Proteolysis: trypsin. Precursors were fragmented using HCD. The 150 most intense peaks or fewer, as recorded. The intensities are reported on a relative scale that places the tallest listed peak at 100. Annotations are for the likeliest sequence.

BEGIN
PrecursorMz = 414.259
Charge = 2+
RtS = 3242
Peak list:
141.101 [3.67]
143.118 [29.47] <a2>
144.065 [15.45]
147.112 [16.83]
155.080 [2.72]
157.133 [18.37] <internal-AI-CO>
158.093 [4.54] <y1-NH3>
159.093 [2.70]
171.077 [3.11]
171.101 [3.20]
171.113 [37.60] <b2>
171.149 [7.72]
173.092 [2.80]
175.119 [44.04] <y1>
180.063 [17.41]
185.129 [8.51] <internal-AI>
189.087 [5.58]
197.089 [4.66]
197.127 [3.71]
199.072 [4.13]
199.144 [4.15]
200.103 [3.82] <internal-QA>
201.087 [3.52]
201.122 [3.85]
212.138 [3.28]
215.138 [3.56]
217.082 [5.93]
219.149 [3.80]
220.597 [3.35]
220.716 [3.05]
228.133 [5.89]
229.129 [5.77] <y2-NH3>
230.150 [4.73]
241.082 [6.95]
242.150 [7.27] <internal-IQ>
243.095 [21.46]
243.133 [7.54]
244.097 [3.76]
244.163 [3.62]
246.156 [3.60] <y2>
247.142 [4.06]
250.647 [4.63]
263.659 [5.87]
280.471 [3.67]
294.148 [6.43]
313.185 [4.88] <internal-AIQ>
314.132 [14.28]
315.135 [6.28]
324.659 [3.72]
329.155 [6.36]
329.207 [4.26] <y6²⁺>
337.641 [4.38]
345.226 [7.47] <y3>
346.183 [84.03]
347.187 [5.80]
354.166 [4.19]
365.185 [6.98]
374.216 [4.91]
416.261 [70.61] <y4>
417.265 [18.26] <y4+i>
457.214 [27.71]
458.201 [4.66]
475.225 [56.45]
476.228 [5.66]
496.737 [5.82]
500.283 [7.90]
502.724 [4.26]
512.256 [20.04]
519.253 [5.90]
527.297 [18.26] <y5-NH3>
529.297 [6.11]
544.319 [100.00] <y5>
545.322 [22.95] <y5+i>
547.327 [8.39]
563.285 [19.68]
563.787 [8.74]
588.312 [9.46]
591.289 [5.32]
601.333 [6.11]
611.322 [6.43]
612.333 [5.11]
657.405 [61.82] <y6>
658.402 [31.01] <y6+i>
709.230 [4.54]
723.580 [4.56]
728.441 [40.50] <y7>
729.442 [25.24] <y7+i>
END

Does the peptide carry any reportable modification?
No, none to report.

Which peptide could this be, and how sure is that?
1) VAIQAVAR, 99%

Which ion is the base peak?
The ion y5 accounts for m/z 544.319: the last 5 residues (QAVAR), charge 1+.

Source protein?
Methyltransferase (B9G79_13925, A0A1Z3NAY9, Bdellovibrio bacteriovorus), residues 264 to 271.

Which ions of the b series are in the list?
b2.

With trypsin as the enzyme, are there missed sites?
None present.